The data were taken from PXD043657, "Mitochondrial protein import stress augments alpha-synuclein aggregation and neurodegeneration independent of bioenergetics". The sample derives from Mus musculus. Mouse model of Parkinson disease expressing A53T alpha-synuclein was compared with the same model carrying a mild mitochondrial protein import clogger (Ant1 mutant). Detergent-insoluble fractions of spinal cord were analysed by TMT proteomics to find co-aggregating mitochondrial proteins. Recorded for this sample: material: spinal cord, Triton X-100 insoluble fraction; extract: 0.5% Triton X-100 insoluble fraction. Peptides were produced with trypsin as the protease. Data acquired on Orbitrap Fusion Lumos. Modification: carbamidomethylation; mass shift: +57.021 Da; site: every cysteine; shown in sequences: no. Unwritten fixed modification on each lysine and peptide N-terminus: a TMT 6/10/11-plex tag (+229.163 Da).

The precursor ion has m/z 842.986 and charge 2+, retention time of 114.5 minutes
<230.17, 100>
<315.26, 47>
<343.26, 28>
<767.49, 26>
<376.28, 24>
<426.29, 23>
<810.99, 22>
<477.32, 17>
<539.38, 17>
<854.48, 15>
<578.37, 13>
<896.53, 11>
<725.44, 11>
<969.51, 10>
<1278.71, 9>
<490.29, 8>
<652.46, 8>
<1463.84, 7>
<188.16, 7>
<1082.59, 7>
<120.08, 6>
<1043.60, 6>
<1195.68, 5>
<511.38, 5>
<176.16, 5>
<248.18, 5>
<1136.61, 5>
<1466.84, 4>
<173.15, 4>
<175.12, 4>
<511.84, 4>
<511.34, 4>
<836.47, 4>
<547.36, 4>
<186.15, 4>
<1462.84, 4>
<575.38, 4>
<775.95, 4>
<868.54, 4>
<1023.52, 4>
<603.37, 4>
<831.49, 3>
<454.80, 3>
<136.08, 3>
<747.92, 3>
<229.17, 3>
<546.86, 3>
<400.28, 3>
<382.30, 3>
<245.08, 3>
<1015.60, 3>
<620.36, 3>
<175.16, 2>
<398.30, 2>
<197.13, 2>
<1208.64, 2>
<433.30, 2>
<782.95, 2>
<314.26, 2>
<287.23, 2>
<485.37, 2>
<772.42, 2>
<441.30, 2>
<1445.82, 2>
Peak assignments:
m/z 230.17: cleaved tag
m/z 315.26: a1
m/z 343.26: b1
m/z 767.49: b5-CH4SO
m/z 376.28: y1
m/z 426.29: b2-CH4SO
m/z 810.99: precursor-CH4SO++
m/z 477.32: y2
m/z 539.38: b3-CH4SO
m/z 854.48: y5
m/z 578.37: y3
m/z 896.53: b6-CH4SO
m/z 725.44: y4
m/z 969.51: y6
m/z 1278.71: y9-CH4SO
m/z 490.29: b2
m/z 652.46: b4-CH4SO
m/z 1082.59: y7
m/z 120.08: imm F
m/z 1043.60: b7-CH4SO
m/z 1195.68: y8
m/z 836.47: y5-H2O
m/z 575.38: a3
m/z 603.37: b3
m/z 831.49: b5
m/z 1208.64: b8
Proposed peptide: IM(ox)LLDEFTTK
Confidence: high, 99%
Modified residues: oxidation on M2
Chemical formula: C71[13C]8H131N13[15N]2O22S
Monoisotopic mass: 1683.9523 Da
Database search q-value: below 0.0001
Residues whose order the peaks leave open: none